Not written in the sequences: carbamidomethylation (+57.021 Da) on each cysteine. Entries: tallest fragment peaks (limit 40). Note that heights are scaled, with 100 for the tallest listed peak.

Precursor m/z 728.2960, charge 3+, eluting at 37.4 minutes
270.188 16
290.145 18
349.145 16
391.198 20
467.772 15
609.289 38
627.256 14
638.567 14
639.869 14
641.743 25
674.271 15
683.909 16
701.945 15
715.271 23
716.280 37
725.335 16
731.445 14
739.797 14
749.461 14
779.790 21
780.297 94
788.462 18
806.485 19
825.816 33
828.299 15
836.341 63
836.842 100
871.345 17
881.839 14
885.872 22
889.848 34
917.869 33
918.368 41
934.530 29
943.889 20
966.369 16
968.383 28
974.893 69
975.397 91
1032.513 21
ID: SFNYIEFHCNM(+15.99)DGYVDR - 99%
Chemical formula: C95H131N25O31S2
Calculated monoisotopic mass: 2181.8884 Da
Error: -10.2 ppm
Matched intensity: 54%
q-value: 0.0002
Precursor neutral mass: 2181.866 Da
Order not fixed by the main ion series: S1-F2, H8-N10, M11-D12, G13-V15, D16-R17
Annotation:
- y2+, 290.145
- y5+, 609.289
- y7+, 871.345
- y10++, 641.743
- y11++, 715.271
- y12++, 779.790
- y13++, 836.341
- y14++, 917.869
- y15++, 974.893
- b3+, 349.145
- y8-NH3+, 968.383
- y14-CH4SO++, 885.872
- y15-NH3++, 966.369
- y13++ M+1, 836.842
- y14++ M+1, 918.368
- y15++ M+1, 975.397

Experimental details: Sample conditions: organism: Macaca fascicularis; material: sperm. Digestion was done with trypsin. Mass spectrometer: timsTOF Pro.